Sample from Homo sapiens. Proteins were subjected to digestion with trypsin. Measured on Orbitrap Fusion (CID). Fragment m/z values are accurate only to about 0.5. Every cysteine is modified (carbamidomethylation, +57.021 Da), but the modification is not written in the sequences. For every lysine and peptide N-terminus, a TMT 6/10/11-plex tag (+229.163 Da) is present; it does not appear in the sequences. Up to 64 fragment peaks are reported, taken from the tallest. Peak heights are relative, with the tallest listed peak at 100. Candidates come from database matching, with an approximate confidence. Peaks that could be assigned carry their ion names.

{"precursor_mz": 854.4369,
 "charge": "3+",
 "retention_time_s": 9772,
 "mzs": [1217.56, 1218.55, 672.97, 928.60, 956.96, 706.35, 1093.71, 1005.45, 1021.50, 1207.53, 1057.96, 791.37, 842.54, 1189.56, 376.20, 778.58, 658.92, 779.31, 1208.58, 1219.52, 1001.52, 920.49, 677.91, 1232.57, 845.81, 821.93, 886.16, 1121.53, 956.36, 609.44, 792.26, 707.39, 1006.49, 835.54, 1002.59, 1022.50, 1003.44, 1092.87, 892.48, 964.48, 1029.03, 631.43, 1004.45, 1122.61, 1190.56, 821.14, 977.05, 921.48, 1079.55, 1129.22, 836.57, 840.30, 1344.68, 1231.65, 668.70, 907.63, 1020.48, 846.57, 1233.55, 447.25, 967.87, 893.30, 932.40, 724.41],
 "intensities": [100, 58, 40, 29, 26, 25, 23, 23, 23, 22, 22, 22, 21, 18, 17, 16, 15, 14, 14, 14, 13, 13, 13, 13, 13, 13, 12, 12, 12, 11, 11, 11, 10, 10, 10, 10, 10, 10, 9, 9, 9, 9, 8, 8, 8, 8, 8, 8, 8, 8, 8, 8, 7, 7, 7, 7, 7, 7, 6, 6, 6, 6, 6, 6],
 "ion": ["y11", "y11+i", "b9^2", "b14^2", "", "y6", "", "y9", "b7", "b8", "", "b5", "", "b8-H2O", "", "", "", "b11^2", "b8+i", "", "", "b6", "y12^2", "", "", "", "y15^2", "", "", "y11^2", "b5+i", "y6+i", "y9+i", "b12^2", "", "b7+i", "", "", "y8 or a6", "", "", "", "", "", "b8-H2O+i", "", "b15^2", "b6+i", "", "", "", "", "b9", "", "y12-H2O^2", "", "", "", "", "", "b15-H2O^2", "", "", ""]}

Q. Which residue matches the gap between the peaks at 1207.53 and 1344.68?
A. The two peaks differ by 137.15; this matches histidine (H), residue mass 137.06.

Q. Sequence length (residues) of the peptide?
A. It contains 20 residues.

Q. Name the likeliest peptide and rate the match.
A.
- VYALDETWHPDLGEPFGVMR [90%]

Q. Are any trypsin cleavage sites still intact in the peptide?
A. The peptide contains none.

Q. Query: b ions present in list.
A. b5, b6, b7, b8, b9, b11, b12, b14 and b15.